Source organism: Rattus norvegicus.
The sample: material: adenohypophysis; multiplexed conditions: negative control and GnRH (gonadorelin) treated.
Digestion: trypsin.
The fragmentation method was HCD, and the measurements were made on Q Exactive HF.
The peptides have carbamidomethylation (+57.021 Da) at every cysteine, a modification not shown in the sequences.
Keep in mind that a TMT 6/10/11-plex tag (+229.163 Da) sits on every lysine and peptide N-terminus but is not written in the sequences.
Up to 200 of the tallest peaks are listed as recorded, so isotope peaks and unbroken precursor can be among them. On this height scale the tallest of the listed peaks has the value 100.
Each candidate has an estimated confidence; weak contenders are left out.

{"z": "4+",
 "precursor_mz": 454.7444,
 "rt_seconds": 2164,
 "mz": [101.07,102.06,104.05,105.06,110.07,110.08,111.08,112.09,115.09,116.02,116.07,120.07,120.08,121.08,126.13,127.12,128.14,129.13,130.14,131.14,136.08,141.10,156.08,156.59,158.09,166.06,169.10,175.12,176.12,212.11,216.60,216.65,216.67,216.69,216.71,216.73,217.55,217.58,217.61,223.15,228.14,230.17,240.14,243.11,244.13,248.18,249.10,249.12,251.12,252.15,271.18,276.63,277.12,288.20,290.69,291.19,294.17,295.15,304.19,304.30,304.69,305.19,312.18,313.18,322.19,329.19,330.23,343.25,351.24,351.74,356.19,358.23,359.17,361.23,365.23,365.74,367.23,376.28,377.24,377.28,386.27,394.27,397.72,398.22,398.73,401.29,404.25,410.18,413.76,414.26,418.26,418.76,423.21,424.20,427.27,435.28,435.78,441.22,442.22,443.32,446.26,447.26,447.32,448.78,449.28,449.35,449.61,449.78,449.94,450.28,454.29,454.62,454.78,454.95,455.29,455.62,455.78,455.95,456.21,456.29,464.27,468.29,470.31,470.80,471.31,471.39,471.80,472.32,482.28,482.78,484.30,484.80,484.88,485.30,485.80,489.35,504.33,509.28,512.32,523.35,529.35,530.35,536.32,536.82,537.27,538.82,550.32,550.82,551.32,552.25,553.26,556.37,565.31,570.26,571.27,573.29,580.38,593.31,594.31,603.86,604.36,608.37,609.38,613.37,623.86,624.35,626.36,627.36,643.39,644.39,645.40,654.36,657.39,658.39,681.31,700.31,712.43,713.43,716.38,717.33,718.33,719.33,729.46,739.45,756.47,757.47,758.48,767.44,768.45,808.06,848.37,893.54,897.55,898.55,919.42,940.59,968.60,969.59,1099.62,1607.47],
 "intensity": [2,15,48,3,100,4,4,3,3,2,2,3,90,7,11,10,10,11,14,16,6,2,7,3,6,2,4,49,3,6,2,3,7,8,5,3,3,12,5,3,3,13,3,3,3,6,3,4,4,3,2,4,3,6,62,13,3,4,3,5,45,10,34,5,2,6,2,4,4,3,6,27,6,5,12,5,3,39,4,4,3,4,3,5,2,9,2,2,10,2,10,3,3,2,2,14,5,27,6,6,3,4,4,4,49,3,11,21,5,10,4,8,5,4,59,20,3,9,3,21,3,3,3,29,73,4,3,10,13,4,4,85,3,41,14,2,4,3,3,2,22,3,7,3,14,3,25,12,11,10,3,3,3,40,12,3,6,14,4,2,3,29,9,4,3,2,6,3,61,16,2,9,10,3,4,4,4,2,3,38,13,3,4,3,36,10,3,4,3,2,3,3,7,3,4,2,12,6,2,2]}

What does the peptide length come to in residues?
The peptide has 13 residues.

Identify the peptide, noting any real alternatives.
1. RPFVPAAMFEEHR, probability 99%

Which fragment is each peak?
y1 = 175.12; y2 = 312.18; y2++ = 156.59; y3 = 441.22; y4 = 570.26; y5 = 717.33; y5++ = 359.17; y6 = 848.37; b1 = 386.27; b4 = 729.46; b4++ = 365.23; b5++ = 413.76; b6 = 897.55; b6++ = 449.28; b7 = 968.60; b7++ = 484.80; b8++ = 550.32; b9++ = 623.86; y1-NH3 = 158.09; y2-H2O = 294.17; y2-NH3 = 295.15; y3-H2O = 423.21; y3-NH3 = 424.20; y3-H2O++ = 212.11; y4-H2O = 552.25; y4-H2O++ = 276.63; y4-NH3++ = 277.12; y5-NH3 = 700.31; b3-NH3 = 613.37; b4-NH3 = 712.43; a7 = 940.59; int PA-CO = 141.10; int PA = 169.10; int PAA = 240.14; immonium E = 102.06; immonium M = 104.05; immonium H = 110.07; immonium R-NH3 = 112.09; immonium F = 120.08; cleaved tag = 230.17; reporter = 126.13; reporter = 127.12; reporter = 128.14; reporter = 129.13; reporter = 130.14; reporter = 131.14; immonium M 13C = 105.06; immonium H 13C = 111.08; immonium F 13C = 121.08; y1 13C = 176.12; y2 13C = 313.18; b4++ 13C = 365.74; b5++ 13C = 414.26; y3 13C = 442.22; b6++ 13C = 449.78; b6++ 13C2 = 450.28; b7++ 13C = 485.30; b7++ 13C2 = 485.80; b8++ 13C = 550.82; b8++ 13C2 = 551.32; y4-H2O 13C = 553.26; y4 13C = 571.27; b9++ 13C = 624.35; b4-NH3 13C = 713.43; y5 13C = 718.33; y5 13C2 = 719.33; b6 13C = 898.55
Likely also present: QLHLNQLIR (3+, m/z 455.28): y2 = 288.20; y3 = 401.29; b2 = 471.31; y4 = 529.35; b3 = 608.37; y5 = 643.39; y6 = 756.47